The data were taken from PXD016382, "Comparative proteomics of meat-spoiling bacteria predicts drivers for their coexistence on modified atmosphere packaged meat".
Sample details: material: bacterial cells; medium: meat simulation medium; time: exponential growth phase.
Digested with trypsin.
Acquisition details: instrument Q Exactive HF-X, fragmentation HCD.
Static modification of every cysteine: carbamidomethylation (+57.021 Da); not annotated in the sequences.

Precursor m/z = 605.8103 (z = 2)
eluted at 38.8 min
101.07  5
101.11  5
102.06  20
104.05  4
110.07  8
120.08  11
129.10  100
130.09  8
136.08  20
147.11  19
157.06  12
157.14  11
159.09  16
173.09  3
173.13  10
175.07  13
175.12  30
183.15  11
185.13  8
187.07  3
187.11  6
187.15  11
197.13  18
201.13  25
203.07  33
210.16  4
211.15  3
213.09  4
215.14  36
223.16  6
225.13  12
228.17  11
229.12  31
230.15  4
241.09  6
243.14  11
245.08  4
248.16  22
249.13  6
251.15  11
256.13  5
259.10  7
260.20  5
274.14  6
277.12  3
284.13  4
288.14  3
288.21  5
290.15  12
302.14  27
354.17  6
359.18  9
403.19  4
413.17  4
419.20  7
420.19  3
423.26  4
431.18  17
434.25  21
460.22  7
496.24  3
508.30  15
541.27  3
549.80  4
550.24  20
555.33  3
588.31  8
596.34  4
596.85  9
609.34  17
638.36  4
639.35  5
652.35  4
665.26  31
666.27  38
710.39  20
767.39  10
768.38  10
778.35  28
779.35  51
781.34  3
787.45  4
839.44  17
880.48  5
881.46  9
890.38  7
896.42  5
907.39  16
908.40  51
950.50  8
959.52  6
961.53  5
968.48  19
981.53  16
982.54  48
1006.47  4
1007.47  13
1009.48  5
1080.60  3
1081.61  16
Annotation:
a1: 102.06
imm(Y): 136.08
y1: 175.12
a2: 215.14
b2-H2O: 225.13
b2: 243.14
y2: 288.21
b3-H2O: 354.17
y3-NH3: 434.25
y4: 508.30
y5: 609.34
y6: 710.39
y7: 839.44
y8: 968.48
ID: ELEETTGYIR
Posterior probability: 0.99
Modifications: none
Elemental formula: C52H83N13O20
Monoisotopic mass: 1209.5877 Da
Error: +15.1 ppm
Matched intensity: 19%
Bonds covered: 7 of 9
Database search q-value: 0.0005
Source protein: Cys-tRNA(Pro)/Cys-tRNA(Cys) deacylase (ybaK, A0AAW9K1J4)
Observed mass: 1209.606 Da
Stretches of unproven order: E1-L2, G7-Y8
Likely interfering peptide: SDVEIDMEDR [z=2] - b2 203.07, y2 290.15, b3 302.14, y3 419.20, b4 431.18, y4 550.24, y5 665.26, y6 778.35, y7 907.39, y8 1006.47